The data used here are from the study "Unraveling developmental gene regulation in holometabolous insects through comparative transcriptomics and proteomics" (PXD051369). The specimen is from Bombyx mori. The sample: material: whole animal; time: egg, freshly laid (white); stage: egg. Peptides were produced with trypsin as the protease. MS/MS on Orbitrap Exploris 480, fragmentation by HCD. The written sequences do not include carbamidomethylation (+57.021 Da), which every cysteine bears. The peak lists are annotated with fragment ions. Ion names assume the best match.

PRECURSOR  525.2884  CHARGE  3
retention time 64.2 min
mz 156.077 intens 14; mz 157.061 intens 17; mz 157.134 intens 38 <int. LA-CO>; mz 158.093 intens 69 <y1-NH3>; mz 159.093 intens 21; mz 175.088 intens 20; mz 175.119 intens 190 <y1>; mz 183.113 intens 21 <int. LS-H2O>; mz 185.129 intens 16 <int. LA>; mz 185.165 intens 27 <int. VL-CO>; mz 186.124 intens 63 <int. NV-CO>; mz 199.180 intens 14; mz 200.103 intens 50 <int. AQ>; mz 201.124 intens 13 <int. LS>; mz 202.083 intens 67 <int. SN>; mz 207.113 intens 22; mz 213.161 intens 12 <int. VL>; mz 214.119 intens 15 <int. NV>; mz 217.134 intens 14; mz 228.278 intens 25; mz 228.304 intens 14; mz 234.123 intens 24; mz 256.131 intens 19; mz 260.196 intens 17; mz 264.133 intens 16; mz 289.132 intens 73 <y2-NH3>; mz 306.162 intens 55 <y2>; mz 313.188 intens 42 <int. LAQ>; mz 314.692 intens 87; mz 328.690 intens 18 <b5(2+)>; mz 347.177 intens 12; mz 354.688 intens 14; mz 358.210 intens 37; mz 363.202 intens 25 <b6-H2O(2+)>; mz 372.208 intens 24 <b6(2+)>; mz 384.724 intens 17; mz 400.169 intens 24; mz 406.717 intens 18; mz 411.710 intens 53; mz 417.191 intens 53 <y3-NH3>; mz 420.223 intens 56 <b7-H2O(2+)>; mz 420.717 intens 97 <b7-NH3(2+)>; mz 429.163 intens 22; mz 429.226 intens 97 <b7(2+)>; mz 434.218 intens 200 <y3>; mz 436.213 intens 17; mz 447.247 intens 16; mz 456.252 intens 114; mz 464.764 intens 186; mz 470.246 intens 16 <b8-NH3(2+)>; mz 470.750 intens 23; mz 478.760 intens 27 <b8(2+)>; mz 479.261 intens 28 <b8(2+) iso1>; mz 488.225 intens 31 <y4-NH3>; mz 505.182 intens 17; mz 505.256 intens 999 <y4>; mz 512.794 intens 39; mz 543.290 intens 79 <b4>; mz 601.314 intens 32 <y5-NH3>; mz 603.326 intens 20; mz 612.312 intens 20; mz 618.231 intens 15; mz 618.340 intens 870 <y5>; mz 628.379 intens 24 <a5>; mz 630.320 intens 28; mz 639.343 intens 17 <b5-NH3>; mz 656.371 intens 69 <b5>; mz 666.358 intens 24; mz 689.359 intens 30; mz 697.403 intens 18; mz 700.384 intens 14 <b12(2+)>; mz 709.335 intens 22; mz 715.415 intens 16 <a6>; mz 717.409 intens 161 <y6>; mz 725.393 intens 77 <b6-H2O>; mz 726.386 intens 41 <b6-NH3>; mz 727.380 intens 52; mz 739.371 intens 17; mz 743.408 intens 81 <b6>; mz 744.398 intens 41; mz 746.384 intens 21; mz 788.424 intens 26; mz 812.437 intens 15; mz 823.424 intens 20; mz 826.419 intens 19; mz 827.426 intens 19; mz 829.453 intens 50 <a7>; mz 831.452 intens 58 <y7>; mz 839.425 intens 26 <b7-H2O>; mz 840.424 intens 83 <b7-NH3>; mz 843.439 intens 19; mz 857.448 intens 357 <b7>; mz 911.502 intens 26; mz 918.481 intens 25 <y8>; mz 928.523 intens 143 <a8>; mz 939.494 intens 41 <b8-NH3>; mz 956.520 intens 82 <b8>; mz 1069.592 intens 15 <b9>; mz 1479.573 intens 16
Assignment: KREELSNVLAQMR
Reliability: confident, 99%
Formula: C65H116N22O21S
Error: +1.8 ppm
Intensity explained: 77%
Bond coverage: 9 of 12
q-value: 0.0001
Protein: Large ribosomal subunit protein eL36 (RpL36, Q5UAQ2)
Residues: 96-108
Precursor neutral mass: 1572.843 Da
Stretches of unproven order: K1-E4